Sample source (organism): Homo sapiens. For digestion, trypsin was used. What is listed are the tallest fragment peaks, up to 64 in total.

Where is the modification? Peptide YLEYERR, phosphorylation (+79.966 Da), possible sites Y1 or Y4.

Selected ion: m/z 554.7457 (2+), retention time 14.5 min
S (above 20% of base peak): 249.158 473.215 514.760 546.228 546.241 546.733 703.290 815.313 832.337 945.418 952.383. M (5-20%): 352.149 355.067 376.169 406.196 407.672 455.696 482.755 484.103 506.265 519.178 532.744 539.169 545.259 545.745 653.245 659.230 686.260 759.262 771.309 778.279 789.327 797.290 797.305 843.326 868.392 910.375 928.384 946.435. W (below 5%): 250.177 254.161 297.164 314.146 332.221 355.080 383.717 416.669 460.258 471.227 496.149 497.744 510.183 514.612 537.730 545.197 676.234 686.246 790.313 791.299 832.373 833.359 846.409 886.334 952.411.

The ion evidence from y6++ at 473.215, y4+ at 703.290 and y5+ at 832.337 matches a modified Y4 and not a modification on Y1. Assigned site Y4: YLEY(ph)ERR.

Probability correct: 0.99
Peaks accounted for:
m/z 249.158: a2+
m/z 352.149: y4++
m/z 406.196: b3+
m/z 416.669: y5++
m/z 460.258: y3+
m/z 473.215: y6++
m/z 545.745: parent-H2O++
m/z 546.228: parent-NH3++
m/z 546.733: parent-NH3++ M+1
m/z 686.260: y4-NH3+
m/z 703.290: y4+
m/z 815.313: y5-NH3+
m/z 832.337: y5+
m/z 928.384: y6-NH3+
m/z 945.418: y6+